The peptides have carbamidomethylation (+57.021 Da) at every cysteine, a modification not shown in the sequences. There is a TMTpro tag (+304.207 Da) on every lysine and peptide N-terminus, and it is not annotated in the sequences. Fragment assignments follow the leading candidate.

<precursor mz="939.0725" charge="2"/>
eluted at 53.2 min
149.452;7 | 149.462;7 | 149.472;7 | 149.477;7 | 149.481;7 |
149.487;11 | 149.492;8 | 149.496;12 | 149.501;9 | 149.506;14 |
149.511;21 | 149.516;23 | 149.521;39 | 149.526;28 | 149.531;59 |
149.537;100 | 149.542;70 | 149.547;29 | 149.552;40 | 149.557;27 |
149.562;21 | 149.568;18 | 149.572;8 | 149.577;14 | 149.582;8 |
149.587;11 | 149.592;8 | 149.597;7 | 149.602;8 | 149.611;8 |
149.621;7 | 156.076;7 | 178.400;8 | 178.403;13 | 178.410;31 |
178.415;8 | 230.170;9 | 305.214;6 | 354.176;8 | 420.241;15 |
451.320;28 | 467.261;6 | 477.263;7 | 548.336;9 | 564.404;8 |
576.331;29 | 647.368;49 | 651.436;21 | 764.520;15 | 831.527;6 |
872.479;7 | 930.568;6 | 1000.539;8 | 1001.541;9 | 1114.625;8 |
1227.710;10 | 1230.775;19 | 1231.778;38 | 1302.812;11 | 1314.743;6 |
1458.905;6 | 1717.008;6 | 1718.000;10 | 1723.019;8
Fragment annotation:
mz,ion
451.320,y1 +K
564.404,y2 +I
651.436,y3 +S
764.520,y4 +L
1230.775,y9
420.241,b1 +N[Deamidated]
477.263,b2 +G
576.331,b3 +V
647.368,b4 +A
872.479,b7 +PGA
1000.539,b8 +Q
548.336,a3
354.176,int. PGAQ
467.261,int. PGAQI
305.214,whole tag
1001.541,b8+i
Possible sequences:
- N[Deamidated]GVAPGAQILSIK [firm, 99%]
PTMs: deamidation on N1
Precursor mass error: +1.4 ppm
Bond coverage: 10 of 12
Source protein: Tripeptidyl-peptidase 2 (TPP2, P29144)
Protein positions: 283-295
Neutral mass: 1876.130 Da

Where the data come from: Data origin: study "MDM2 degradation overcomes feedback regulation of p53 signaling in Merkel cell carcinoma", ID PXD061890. This one is from Homo sapiens. The study tests whether degrading MDM2 (KTX-049, KT-253) activates p53 more potently than inhibiting it (DS-3032) in Merkel cell carcinoma. In this dataset, virus-positive MCC cell lines MKL-1 and WaGa were treated in triplicate with DMSO, KTX-049 or DS-3032 for 1 or 24 h. Their proteomes were profiled by TMT multiplexing, with each run being one fraction of a cell-line plex. Protease: trypsin. Setup: Orbitrap Fusion Lumos, HCD.